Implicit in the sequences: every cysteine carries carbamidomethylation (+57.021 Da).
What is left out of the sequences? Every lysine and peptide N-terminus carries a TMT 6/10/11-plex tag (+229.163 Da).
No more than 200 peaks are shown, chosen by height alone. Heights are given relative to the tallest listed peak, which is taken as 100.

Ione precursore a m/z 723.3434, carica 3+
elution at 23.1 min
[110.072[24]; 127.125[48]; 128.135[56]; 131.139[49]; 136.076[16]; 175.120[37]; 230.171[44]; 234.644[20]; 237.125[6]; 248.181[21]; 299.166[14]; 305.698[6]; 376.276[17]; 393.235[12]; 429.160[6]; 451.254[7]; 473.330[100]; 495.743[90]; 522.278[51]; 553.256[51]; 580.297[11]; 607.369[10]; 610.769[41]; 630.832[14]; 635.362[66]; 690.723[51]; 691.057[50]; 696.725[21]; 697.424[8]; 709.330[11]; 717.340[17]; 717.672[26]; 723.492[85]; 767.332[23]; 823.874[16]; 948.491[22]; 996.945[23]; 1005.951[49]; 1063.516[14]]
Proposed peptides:
1. YELPTDDDTYEEHRR - 0.99
PTMs: only the fixed ones; Explained intensity: 63%; Protein match: E3 ubiquitin-protein ligase RNF181 (RNF181, Q9P0P0); Location: 118-132; Taxon: Homo sapiens
Assigned peaks:
ion	m/z
immonium H	110.072
tag reporter	127.125
tag reporter	128.135
tag reporter	131.139
immonium Y	136.076
y_1	175.120
whole tag	230.171
y_3^2	234.644
y_4^2	299.166
b_1	393.235
PTDD internal	429.160
y_3-17	451.254
y_7^2	495.743
b_2	522.278
y_8^2	553.256
y_4-17	580.297
a_3	607.369
y_9^2	610.769
b_3	635.362
precursor-18^3	717.340
precursor-17^3	717.672
y_12^2	767.332
y_13^2	823.874
b_6	948.491
b_7	1063.516

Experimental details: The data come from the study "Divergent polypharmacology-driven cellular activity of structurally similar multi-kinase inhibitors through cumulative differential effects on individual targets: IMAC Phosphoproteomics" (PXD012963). Origin (species): Homo sapiens. Digestion of the proteins employed trypsin. Analysis was carried out on Q Exactive.